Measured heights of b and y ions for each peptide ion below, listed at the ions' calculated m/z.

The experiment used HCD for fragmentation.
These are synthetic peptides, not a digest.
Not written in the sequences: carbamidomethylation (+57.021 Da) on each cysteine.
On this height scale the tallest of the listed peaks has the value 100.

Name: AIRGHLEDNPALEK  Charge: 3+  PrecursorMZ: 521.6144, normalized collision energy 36
147.1128 20 y1+
185.1284 2 b2+
268.1586 20 b5++
276.1554 12 y2+
279.1683 4 y5++
324.7007 13 b6++
341.2296 4 b3+
389.2219 18 b7++
398.2510 3 b4+
446.7354 26 b8++
460.2766 4 y4+
503.7569 100 b9++
535.3099 79 b5+
552.2833 29 b10++
557.3293 23 y5+
587.8018 11 b11++
648.3940 9 b6+
671.3723 6 y6+
777.4366 3 b7+
786.3992 10 y7+
892.4636 7 b8+
915.4418 8 y8+
1006.5065 16 b9+
1028.5259 1 y9+
1174.5963 2 b11+

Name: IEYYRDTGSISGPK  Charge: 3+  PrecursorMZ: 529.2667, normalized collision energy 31
243.1339 12 b2+
244.1656 4 y2+
301.1870 4 y3+
388.2191 5 y4+
509.2698 2 y10++
590.8015 10 y11++
645.3566 2 y7+
672.3331 100 y12++
736.8544 74 y13++
746.4043 2 y8+
861.4312 2 y9+

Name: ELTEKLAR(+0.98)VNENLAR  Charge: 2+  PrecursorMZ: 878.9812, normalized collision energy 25
175.1190 14 y1+
243.1339 8 b2+
246.1561 12 y2+
344.1816 8 b3+
359.2401 6 y3+
473.2242 20 b4+
473.2831 21 y4+
601.3192 28 b5+
602.3256 12 y5+
642.8727 38 y11++
707.3940 21 y12++
714.4033 67 b6+
716.3686 55 y6+
757.9179 35 y13++
785.4404 46 b7+
814.4600 18 y14++
815.4370 100 y7+
942.5255 11 b8+
972.5221 48 y8+
1041.5939 13 b9+
1043.5592 81 y9+
1156.6433 69 y10+
1284.7383 15 y11+
1511.8064 4 b13+
1582.8435 3 b14+

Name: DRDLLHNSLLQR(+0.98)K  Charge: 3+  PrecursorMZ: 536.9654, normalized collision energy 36
147.1128 29 y1+
272.1353 3 b2+
304.1979 5 y2+
375.6983 34 b6++
387.1623 14 b3+
432.2565 2 y3+
432.7198 43 b7++
476.2358 71 b8++
500.2463 25 b4+
532.7778 27 b9++
545.3406 6 y4+
589.3198 16 b10++
613.3304 100 b5+
653.3491 8 b11++
658.4246 2 y5+
745.4567 4 y6+
750.3893 15 b6+
859.4996 3 y7+
864.4323 3 b7+
951.4643 2 b8+
1064.5483 3 b9+
1177.6324 5 b10+

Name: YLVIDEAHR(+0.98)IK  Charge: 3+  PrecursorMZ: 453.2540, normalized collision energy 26
147.1128 10 y1+
260.1969 14 y2+
277.1547 59 b2+
313.1927 3 y5++
376.2231 5 b3+
377.7140 4 y6++
417.2820 6 y3+
435.2274 23 y7++
491.7694 59 y8++
541.3036 100 y9++
554.3409 13 y4+
597.8457 25 y10++
625.3780 12 y5+
754.4206 10 y6+
869.4476 52 y7+
982.5316 13 y8+

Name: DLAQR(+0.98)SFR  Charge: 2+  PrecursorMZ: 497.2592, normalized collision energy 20
175.1190 9 y1+
229.1183 100 b2+
300.1554 40 b3+
322.1874 13 y2+
347.6852 19 y5++
383.2037 100 y6++
409.2194 43 y3+
428.2140 16 b4+
439.7458 7 y7++
566.3045 41 y4+
585.2991 4 b5+
672.3311 2 b6+
694.3631 48 y5+
765.4002 82 y6+

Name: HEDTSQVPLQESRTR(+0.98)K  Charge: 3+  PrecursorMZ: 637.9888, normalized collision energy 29
147.1128 29 y1+
267.1088 30 b2+
285.6114 1 b5++
324.6930 4 y5++
349.6407 8 b6++
382.1357 8 b3+
399.1748 14 b7++
405.2456 1 y3+
447.7012 13 b8++
453.2436 6 y7++
483.1834 8 b4+
509.7856 2 y8++
558.3120 96 y9++
561.3467 2 y4+
570.2155 9 b5+
607.8462 8 y10++
632.7938 2 b11++
648.3787 8 y5+
671.8755 1 y11++
698.2740 90 b6+
715.3915 5 y12++
754.3604 4 b13++
765.9153 10 y13++
777.4213 20 y6+
797.3424 100 b7+
804.8843 3 b14++
823.4288 33 y14++
883.4268 6 b15++
887.9501 29 y15++
905.4799 24 y7+
1007.4792 5 b9+
1018.5640 12 y8+
1115.6167 63 y9+

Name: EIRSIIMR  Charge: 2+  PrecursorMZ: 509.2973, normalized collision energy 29
175.1190 18 y1+
306.1594 5 y2+
388.2340 2 y6++
399.2350 3 b3+
419.2435 6 y3+
444.7760 100 y7++
532.3276 3 y4+
599.3511 4 b5+
619.3596 12 y5+
712.4352 12 b6+
843.4757 14 b7+

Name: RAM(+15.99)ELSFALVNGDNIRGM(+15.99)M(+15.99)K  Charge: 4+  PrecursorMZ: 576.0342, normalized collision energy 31
147.1128 3 y1+
252.6154 2 b4++
294.1482 3 y2+
309.1574 5 b5++
352.6734 13 b6++
375.1809 5 b3+
426.2076 4 b7++
441.2202 8 y7++
461.7262 14 b8++
498.2051 2 y4+
498.7337 1 y8++
504.2235 32 b4+
527.2444 24 y9++
584.2659 100 y10++
617.3076 19 b5+
633.8001 96 y11++
654.3062 3 y5+
690.3421 60 y12++
704.3396 46 b6+
725.8607 33 y13++
767.3903 6 y6+
799.3949 7 y14++
842.9109 8 y15++
851.4080 45 b7+
881.4332 4 y7+
922.4451 59 b8+
1035.5292 21 b9+
1053.4816 5 y9+
1167.5245 7 y10+

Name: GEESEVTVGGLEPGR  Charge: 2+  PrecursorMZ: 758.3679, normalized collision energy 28
187.0713 15 b2+
316.1139 13 b3+
329.1932 48 y3+
458.2358 14 y4+
532.1885 6 b5+
571.3198 5 y5+
628.3413 17 y6+
685.3628 100 y7+
732.3046 5 b7+
784.4312 41 y8+
885.4789 87 y9+
984.5472 47 y10+
1113.5898 8 y11+
1200.6219 16 y12+

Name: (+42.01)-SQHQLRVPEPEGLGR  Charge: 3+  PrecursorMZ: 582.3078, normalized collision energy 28
175.1190 2 y1+
314.6743 24 y6++
395.1674 16 b3+
396.7092 47 b6++
402.2459 13 y4+
427.7220 12 y8++
446.2434 42 b7++
477.2562 2 y9++
494.7698 6 b8++
523.2260 14 b4+
531.2885 6 y5+
555.3067 26 y10++
559.2911 50 b9++
611.8488 69 y11++
628.3413 67 y6+
636.3100 6 b5+
672.3387 5 b11++
675.8781 100 y12++
700.8495 5 b12++
744.4075 93 y13++
757.3839 10 y7+
792.4111 4 b6+
808.4368 4 y14++
854.4366 39 y8+
891.4796 11 b7+
953.5051 5 y9+
1117.5748 9 b9+

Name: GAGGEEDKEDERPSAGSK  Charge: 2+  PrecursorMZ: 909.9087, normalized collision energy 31
291.1663 3 y3+
372.1514 3 b5+
501.1940 4 b6+
546.2882 21 y6+
602.3018 11 y11++
616.2209 18 b7+
659.8153 9 y12++
702.3893 16 y7+
724.3366 17 y13++
744.3159 4 b8+
764.8292 4 b15++
788.8579 8 y14++
793.3399 9 b16++
817.3687 16 y15++
831.4319 67 y8+
836.8559 20 b17++
845.8794 100 y16++
873.3585 10 b9+
881.3979 3 y17++
946.4589 22 y9+
988.3854 56 b10+
1075.5015 28 y10+
1117.4280 5 b11+
1203.5964 24 y11+
1273.5292 16 b12+
1318.6233 15 y12+
1447.6659 8 y13+

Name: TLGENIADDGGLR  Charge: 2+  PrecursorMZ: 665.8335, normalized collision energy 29
175.1190 3 y1+
215.1390 32 b2+
272.1605 11 b3+
345.2245 1 y3+
401.2031 6 b4+
402.2459 16 y4+
465.7356 1 y9++
515.2460 6 b5+
517.2729 15 y5+
558.7676 1 y11++
615.3097 4 y12++
628.3301 7 b6+
632.2998 26 y6+
703.3369 100 y7+
816.4210 24 y8+
930.4639 38 y9+
1059.5065 9 y10+
1116.5280 97 y11+